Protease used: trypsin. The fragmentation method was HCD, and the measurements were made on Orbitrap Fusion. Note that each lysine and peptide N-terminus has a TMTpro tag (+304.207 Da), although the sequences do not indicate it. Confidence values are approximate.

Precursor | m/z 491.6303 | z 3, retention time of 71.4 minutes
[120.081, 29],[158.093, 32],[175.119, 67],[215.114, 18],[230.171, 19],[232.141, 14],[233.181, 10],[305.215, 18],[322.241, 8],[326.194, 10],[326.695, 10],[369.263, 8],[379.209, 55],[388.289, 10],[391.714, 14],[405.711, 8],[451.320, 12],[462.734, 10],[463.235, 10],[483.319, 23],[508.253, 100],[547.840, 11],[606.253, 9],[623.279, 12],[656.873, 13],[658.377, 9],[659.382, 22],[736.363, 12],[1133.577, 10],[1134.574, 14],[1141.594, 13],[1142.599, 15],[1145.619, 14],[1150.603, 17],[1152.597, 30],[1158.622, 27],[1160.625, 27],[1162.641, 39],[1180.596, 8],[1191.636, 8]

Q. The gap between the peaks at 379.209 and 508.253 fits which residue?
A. Observed 129.044, residue mass 129.043, matched to glutamate (E).

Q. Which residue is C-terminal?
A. R, arginine.

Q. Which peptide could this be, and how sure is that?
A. KLDEFGR - near certain

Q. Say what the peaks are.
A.
175.119 y1
232.141 y2
379.209 y3
508.253 y4
623.279 y5
736.363 y6
369.263 b1++
483.319 b3++
547.840 b4++
158.093 y1-NH3
215.114 y2-NH3
606.253 y5-NH3
120.081 Imm-F
305.215 cleaved tag